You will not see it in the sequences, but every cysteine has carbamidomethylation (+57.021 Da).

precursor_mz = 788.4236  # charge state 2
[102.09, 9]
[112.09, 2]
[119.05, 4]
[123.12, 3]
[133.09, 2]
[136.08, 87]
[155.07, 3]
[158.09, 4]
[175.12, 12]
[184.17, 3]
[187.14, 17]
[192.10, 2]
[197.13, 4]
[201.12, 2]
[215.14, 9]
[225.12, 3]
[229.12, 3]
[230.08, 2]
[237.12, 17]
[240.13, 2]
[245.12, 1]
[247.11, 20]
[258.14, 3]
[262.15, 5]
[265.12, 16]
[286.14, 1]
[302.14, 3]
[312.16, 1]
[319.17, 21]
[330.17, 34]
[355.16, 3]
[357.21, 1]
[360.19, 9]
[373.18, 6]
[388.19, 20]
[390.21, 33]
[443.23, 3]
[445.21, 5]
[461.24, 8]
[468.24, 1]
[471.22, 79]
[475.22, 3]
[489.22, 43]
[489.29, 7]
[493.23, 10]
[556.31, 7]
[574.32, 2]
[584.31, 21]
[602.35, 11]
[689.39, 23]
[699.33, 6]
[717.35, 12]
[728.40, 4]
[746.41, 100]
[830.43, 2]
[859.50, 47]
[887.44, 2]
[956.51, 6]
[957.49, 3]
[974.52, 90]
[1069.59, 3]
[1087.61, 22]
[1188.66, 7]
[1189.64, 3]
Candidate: [Gln->pyro-Glu]-QLYTLDLGSLVAGSR (very high)
Monoisotopic mass: 1574.8304 Da | Observed mass: 1574.833 Da | Order not fixed by the main ion series: Q1-L2, S9-V11
Fragment ions: 112.09 imm(R-NH3) | 136.08 imm(Y) | 158.09 y1-NH3 | 175.12 y1 | 187.14 internal-TL-CO | 197.13 a2 | 201.12 internal-SL | 215.14 internal-TL | 225.12 b2 | 229.12 internal-LD | 237.12 internal-YT-CO | 240.13 internal-LGS-H2O | 245.12 y2-NH3 | 247.11 internal-YT-H2O | 258.14 internal-LGS | 262.15 y2 | 265.12 internal-YT | 286.14 internal-DLG | 302.14 y3-NH3 | 312.16 internal-TLD-H2O | 319.17 y3 | 330.17 internal-TLD | 357.21 internal-GSLV | 360.19 a3 | 373.18 y4-NH3 | 388.19 b3 | 390.21 y4 | 471.22 b4-H2O | 493.23 internal-YTLD | 584.31 b5-H2O | 689.39 y7 | 699.33 b6-H2O | 717.35 b6 | 728.40 y8-H2O | 746.41 y8 | 830.43 b7 | 859.50 y9 | 956.51 y10-H2O | 957.49 y10-NH3 | 974.52 y10 | 1087.61 y11 | 1188.66 y12

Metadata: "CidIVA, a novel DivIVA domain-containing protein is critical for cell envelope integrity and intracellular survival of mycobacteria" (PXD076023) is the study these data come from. Sample details: organism: Mycobacterium smegmatis; material: cell lysate immunoprecipitate; treatment: anti-FLAG pull-down; time: 12 h growth. Proteolysis: trypsin. Mass spectrometer orbitrap, fragmentation HCD.